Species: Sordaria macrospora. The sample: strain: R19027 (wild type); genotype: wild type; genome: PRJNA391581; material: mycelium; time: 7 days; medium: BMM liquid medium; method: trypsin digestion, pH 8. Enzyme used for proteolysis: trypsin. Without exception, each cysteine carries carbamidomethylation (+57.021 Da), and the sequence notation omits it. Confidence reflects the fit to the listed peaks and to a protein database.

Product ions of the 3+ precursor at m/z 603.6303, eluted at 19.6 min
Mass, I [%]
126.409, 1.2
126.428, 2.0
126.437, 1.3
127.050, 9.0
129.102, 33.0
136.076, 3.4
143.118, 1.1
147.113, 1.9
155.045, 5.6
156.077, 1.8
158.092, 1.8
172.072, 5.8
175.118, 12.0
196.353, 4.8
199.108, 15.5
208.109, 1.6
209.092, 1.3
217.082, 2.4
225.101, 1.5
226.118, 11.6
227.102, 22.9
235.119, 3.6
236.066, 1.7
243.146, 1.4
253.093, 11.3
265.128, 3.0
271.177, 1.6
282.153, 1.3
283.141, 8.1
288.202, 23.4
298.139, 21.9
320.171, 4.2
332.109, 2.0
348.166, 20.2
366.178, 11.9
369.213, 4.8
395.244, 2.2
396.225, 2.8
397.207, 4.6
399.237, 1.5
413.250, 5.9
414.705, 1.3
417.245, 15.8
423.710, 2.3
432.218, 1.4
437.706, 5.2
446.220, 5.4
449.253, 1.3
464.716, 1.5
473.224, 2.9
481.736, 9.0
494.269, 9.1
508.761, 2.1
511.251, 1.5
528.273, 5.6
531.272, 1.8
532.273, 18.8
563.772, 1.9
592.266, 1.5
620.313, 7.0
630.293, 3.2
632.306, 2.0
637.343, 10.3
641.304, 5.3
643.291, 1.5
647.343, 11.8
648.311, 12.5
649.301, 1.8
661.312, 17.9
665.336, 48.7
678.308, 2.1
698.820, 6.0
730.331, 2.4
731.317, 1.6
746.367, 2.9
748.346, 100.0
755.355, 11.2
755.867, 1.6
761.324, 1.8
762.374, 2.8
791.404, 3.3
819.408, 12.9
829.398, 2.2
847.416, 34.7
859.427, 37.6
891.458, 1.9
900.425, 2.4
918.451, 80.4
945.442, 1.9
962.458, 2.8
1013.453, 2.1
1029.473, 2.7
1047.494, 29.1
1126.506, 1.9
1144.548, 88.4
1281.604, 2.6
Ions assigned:
155.045 → b2-17
158.092 → y1-17
172.072 → b2
175.118 → y1
199.108 → int. PE-28
209.092 → int. PE-18
217.082 → int. SE
227.102 → int. PE
235.119 → int. HP
243.146 → int. NK
253.093 → int. DH
271.177 → y2-17
282.153 → b3-18
283.141 → b3-17
288.202 → y2
298.139 → int. PEA
332.109 → int. SED
366.178 → int. IDH
396.225 → b4-17
397.207 → int. PEAV
399.237 → y3-18
413.250 → b4
417.245 → y3
437.706 → b8-17(2+)
446.220 → b8(2+)
473.224 → b9-17(2+)
481.736 → b9(2+)
494.269 → int. KIDH
511.251 → b5-17
528.273 → b5
531.272 → b10(2+)
532.273 → y4
563.772 → y10-18(2+)
632.306 → y11-18(2+)
637.343 → a6
641.304 → y11(2+)
648.311 → b6-17
661.312 → y5
665.336 → b6
698.820 → y12(2+)
730.331 → y6-18
731.317 → y6-17
748.346 → y6
755.355 → y13(2+)
819.408 → y14(2+)
829.398 → y7-18
847.416 → y7
918.451 → y8
945.442 → b9-17
1047.494 → y9
1144.548 → y10
1281.604 → y11
Best candidate: GNKIDHPEAVSEDELR (confidence 0.99)
PTMs: none
Elemental formula: C75H121N23O29
Backbone bonds with an ion: 14 of 15
Observed mass: 1807.869 Da